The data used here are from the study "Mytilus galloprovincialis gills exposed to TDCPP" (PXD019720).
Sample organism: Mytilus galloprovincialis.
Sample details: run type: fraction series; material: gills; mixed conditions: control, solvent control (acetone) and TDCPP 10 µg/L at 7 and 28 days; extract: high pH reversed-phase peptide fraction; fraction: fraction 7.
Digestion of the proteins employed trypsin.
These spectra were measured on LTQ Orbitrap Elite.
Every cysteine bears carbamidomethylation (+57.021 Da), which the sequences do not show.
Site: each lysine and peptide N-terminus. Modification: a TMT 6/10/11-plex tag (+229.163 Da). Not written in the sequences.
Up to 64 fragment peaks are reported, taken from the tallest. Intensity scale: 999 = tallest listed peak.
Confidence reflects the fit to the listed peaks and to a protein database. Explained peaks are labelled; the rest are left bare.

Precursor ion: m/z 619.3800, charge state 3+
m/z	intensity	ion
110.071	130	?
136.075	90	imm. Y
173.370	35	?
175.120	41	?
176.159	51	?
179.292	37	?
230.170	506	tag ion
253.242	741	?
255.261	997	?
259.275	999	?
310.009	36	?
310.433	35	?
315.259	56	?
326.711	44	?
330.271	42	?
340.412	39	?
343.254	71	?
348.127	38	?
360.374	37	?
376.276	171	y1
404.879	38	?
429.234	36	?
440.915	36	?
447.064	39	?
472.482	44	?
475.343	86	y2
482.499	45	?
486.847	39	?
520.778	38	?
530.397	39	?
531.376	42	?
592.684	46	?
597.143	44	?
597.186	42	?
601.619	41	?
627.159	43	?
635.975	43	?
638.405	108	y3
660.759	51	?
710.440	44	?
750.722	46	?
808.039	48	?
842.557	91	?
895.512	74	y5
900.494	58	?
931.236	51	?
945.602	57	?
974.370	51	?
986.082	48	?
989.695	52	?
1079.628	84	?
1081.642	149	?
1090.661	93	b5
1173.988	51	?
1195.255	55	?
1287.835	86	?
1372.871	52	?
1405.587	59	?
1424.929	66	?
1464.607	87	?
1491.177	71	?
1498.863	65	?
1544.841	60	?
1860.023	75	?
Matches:
1) KQVFEQYVK (90%)
Modifications: only the fixed ones
Chemical formula: C79[13C]12H145N16[15N]3O21
Theoretical neutral mass: 1855.1176 Da
Precursor mass error: +0.3 ppm
Share of listed intensity explained: 17%
Bonds covered: 5 of 8
Species: Mytilus galloprovincialis